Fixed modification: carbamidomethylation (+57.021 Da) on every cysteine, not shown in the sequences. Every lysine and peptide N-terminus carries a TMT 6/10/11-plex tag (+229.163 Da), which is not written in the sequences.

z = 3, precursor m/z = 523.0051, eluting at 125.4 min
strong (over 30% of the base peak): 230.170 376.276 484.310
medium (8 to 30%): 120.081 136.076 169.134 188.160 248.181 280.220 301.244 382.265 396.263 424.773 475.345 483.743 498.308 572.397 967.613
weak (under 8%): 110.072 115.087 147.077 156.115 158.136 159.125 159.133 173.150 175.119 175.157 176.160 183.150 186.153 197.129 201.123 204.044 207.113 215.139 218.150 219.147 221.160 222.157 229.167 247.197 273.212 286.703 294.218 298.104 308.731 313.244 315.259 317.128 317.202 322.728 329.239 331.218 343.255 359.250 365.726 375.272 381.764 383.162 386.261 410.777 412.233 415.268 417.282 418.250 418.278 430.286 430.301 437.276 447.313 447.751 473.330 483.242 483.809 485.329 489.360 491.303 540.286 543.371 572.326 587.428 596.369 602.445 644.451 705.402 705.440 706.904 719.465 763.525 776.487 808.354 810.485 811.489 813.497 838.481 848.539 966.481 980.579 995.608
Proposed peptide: KGFGFPVK [0.99]
Modifications: only the fixed ones; Intensity explained: 45%; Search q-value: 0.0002
Matched peaks: 120.081 (imm. F), 230.170 (intact tag), 286.703 (y3++), 294.218 (b1++), 322.728 (b2++), 359.250 (y1-NH3), 376.276 (y1), 396.263 (b3++), 424.773 (b4++), 475.345 (y2), 498.308 (b5++), 572.397 (y3), 587.428 (b1), 596.369 (b7++), 644.451 (b2), 719.465 (y4), 763.525 (a3), 776.487 (y5), 848.539 (b4), 967.613 (a5), 980.579 (y7), 995.608 (b5)

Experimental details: The sample was obtained from Emiliania huxleyi. Proteins were proteolysed with trypsin. Instrument: Q Exactive HF (fragmentation by HCD).